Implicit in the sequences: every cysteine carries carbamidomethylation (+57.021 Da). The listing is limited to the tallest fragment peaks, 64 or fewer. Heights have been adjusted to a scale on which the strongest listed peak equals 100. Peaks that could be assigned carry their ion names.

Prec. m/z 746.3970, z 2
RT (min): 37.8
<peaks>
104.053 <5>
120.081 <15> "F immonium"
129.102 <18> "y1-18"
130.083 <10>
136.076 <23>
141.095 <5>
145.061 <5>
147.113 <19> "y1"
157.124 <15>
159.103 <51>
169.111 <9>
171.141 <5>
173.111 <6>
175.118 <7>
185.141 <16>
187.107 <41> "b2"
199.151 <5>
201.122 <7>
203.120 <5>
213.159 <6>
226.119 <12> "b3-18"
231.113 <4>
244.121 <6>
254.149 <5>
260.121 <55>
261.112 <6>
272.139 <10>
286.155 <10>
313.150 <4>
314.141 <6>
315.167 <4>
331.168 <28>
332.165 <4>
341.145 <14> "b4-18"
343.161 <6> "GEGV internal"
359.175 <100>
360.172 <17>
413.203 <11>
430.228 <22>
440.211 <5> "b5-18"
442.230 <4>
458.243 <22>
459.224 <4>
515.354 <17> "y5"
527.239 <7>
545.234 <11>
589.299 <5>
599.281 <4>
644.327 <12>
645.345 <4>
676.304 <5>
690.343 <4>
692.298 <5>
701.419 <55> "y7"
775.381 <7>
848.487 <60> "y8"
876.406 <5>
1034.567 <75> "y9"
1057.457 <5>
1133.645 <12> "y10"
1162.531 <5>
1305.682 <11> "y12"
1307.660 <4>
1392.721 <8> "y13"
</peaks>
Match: VSGDVWFGEGVVLK
Match confidence: 0.99
Close rivals: none
Modified residues: none
Theoretical neutral mass: 1490.7769 Da
Error: +1.7 ppm
Matched intensity: 38%
Bonds covered: 8 of 13
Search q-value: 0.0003
Stretches of unproven order: G3-D4, G8-E9, G10-L13

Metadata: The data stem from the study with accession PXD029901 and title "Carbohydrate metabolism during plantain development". Organism of origin: Musa AAB Group. Sample details: material: fruit pulp; extract: phenol extraction, ammonium acetate precipitation, tryptic digest. Proteolytic enzyme: trypsin. Instrument used: Q Exactive.